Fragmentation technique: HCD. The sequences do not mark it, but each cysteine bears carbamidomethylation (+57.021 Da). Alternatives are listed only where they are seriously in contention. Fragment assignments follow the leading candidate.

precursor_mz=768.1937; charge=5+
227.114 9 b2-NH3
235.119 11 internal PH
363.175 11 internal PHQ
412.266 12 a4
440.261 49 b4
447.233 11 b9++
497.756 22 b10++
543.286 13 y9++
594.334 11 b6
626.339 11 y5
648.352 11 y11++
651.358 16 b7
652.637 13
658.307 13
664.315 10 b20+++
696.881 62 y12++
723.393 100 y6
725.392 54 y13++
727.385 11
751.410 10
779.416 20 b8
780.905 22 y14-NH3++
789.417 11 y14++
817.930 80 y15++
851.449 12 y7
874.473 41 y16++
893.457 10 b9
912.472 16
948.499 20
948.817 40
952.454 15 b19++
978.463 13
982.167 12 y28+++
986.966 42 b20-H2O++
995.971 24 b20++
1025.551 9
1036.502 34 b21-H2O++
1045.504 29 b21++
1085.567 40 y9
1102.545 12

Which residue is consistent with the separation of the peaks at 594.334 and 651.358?
Gap of 57.024 observed, consistent with residue mass 57.021 for glycine (G).

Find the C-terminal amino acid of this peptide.
Arginine [R].

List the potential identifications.
1. SRPVPGGQNTGGSQLHSENSVIGQGPPLPHQPPPAWR - 0.99

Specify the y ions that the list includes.
y5, y6, y7, y9, y11, y12, y13, y14, y15, y16 and y28.

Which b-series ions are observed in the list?
b4, b6, b7, b8, b9, b10, b19, b20 and b21.

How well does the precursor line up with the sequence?
The theoretical value, m/z 768.1924, yields a relative error of +1.7 ppm.